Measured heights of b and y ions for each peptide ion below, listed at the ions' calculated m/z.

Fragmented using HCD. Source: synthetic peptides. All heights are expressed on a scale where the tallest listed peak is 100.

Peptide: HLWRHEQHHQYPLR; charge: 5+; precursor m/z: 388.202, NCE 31
175.12	65	y1
193.13	11	y3^2
251.15	22	b2
288.20	33	y2
365.70	7	b5^2
385.26	100	y3
421.21	10	b9^3
430.22	8	b6^2
463.89	8	b10^3
475.75	3	y7^2
494.25	21	b7^2
548.32	8	y4
562.78	37	b8^2
593.33	3	b4
631.31	6	b9^2
859.43	3	b6
987.49	13	b7
1124.55	7	b8

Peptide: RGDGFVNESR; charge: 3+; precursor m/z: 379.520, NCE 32
175.12	13	y1
262.15	28	y2
329.16	16	b3
386.18	46	b4
391.19	11	y3
505.24	100	y4
533.25	59	b5
604.30	15	y5
632.32	3	b6
746.36	1	b7

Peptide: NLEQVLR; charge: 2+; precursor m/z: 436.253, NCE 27
175.12	10	y1
228.13	21	b2
258.17	1	y4^2
288.20	9	y2
322.69	1	y5^2
357.18	8	b3
379.23	3	y6^2
387.27	10	y3
485.24	1	b4
515.33	41	y4
584.30	1	b5
644.37	100	y5
697.39	1	b6
757.46	5	y6